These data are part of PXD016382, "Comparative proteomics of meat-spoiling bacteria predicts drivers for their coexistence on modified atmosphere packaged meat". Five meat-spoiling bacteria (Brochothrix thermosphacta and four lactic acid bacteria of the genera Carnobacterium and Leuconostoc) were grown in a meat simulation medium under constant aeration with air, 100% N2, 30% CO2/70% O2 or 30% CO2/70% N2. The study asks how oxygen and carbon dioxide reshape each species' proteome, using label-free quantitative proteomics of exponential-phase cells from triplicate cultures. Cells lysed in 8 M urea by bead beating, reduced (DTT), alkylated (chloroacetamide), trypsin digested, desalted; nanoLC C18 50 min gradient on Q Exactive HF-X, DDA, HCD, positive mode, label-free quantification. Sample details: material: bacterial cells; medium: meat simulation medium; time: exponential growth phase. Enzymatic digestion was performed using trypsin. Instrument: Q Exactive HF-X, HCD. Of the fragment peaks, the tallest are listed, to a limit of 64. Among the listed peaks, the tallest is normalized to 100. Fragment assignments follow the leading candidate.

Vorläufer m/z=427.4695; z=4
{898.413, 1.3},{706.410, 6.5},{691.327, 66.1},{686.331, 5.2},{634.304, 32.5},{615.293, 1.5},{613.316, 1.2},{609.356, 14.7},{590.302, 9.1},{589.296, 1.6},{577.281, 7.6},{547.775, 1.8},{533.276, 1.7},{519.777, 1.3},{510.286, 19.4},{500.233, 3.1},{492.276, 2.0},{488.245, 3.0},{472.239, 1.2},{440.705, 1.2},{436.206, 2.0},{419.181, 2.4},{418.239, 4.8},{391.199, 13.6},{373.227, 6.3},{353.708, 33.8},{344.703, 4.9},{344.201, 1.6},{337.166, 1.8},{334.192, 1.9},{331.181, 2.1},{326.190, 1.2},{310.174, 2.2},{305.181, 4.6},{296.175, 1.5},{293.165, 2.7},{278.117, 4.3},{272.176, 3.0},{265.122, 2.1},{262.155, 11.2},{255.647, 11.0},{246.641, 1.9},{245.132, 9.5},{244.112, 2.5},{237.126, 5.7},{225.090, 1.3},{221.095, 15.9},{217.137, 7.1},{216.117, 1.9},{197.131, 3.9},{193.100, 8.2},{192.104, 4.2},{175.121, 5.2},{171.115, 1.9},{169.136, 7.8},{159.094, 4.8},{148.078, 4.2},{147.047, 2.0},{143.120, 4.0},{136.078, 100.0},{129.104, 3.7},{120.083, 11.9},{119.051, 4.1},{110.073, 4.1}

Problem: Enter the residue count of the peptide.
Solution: 16 residues in total.

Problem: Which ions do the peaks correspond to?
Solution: y1 175.12, y3 391.20, y5 589.30, y8 898.41, y10++ 547.78, b4 337.17, b5 500.23, b6 613.32, y8-H2O++ 440.71, a5 472.24, Imm-H 110.07, Imm-Y 136.08

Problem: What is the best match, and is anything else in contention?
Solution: {"AGHAYIPVDGHTPSER": "very high"}
Another precursor seems to contribute: YGGWESR (2+), giving b2 221.10, y2 262.16, b3 278.12, y4 577.28, y5 634.30, y6 691.33